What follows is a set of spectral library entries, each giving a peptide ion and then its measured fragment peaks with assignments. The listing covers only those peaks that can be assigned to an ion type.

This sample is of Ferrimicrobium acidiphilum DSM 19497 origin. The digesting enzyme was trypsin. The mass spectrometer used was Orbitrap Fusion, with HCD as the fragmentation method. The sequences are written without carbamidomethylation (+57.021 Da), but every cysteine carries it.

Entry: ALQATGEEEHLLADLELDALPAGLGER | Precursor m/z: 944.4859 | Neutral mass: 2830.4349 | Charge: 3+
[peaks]
[157.133,4] a2
[300.155,4] int(LAD)
[313.184,6] b3
[350.192,6] y7++
[358.161,5] int(DLE)
[361.182,4] y3
[384.224,4] b4
[485.275,4] b5
[531.291,4] y5
[699.379,100] y7
[739.866,7] b14++
[740.362,12] b14++ iso1
[796.403,5] b15++
[796.904,6] b15++ iso1
[812.463,18] y8
[860.926,11] b16++
[883.496,19] y9
[966.468,4] b18-NH3++
[974.977,13] b18++
[998.527,25] y10
[1010.501,5] b19++
[1010.997,9] b19++ iso1
[1111.611,15] y11
[1174.092,4] y22++
[1240.647,4] y12
[1260.125,4] y24++
[1292.657,11] b12
[1363.691,6] b13
[1478.701,7] b14
[1479.715,9] b14 iso1
[1591.810,6] b15
[1720.868,5] b16
Reliability: 0.99

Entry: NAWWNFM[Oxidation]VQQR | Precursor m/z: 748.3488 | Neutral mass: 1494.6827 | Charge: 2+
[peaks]
[158.093,7] a2
[159.092,55] immonium W
[175.119,6] y1
[186.088,9] b2
[303.178,12] y2
[372.167,52] b3
[431.238,18] y3
[530.311,11] y4
[655.812,18] y9++
[760.417,10] y6-CH4SO
[824.411,27] y6
[874.454,26] y7-CH4SO
[938.455,95] y7
[1060.539,34] y8-CH4SO
[1124.533,100] y8
[1310.615,14] y9
Reliability: 0.99

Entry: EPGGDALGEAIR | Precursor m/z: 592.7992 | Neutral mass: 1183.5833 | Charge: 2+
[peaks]
[175.118,9] y1
[199.108,4] a2
[209.091,18] b2-H2O
[230.077,19] int(GGD)
[288.204,3] y2
[301.114,8] int(GGDA)
[323.136,5] b4-H2O
[359.239,16] y3
[438.162,57] b5-H2O
[488.283,7] y4
[509.200,33] b6-H2O
[528.279,17] y11++
[545.304,100] y5
[622.284,5] b7-H2O
[658.389,59] y6
[729.425,39] y7
[844.450,15] y8
[901.477,7] y9
[940.477,4] y10-H2O
[958.495,31] y10
Reliability: 0.99

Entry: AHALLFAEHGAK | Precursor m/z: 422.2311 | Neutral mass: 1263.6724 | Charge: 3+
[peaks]
[120.081,81] immonium F
[129.102,11] y1-H2O
[130.086,5] y1-NH3
[147.113,10] y1
[157.133,24] int(AL-CO)
[181.108,24] a2
[185.128,24] int(AL)
[195.088,7] int(HG)
[206.619,17] y4++
[209.104,91] b2
[233.166,7] int(LF-CO)
[261.162,6] int(LF)
[266.124,7] int(HGA)
[267.109,5] int(EH)
[275.172,27] y3
[280.141,45] b3
[298.213,9] int(ALL)
[306.661,13] y6++
[322.189,9] int(HAL)
[338.147,6] int(AEH)
[365.231,8] a4
[380.193,13] y7++
[393.226,59] b4
[395.168,13] int(AEHG)
[398.554,36] y11+++
[412.232,44] y4
[416.230,6] parent-H2O+++
[435.273,14] int(HALL)
[436.736,17] y8++
[478.313,11] a5
[493.280,5] y9++
[506.310,49] b5
[523.264,17] y5-H2O
[524.274,13] b10++
[528.799,12] y10++
[541.275,35] y5
[594.304,7] y6-H2O
[612.313,100] y6
[653.380,26] b6
[741.366,7] y7-H2O
[759.381,84] y7
[853.454,7] b8
[854.460,7] y8-H2O
[872.466,39] y8
[985.555,5] y9
Reliability: 0.99

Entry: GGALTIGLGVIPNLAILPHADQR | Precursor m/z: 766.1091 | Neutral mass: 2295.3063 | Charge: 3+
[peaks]
[186.088,5] b3
[270.183,5] int(LGV)
[271.178,7] a4
[299.173,7] b4
[303.178,21] y2
[325.189,8] int(IPN)
[327.205,16] int(GLGV)
[362.183,8] y6++
[382.210,29] b5-H2O
[396.225,8] int(PNLA)
[400.220,17] b5
[424.256,5] int(VIPN)
[495.295,23] b6-H2O
[509.310,10] int(PNLAI)
[552.316,19] b7-H2O
[570.322,10] b7
[622.392,10] int(PNLAIL)
[665.398,25] b8-H2O
[672.876,100] y12++
[683.411,6] b8
[723.356,77] y6
[729.419,31] y13++
[807.462,30] y15++
[836.441,31] y7
[864.001,11] y16++
[892.518,39] y17++
[949.067,12] y18++
[999.588,10] y19++
[1020.561,28] y9
[1247.691,8] y11
[1344.742,98] y12
[1457.845,8] y13
Reliability: 0.99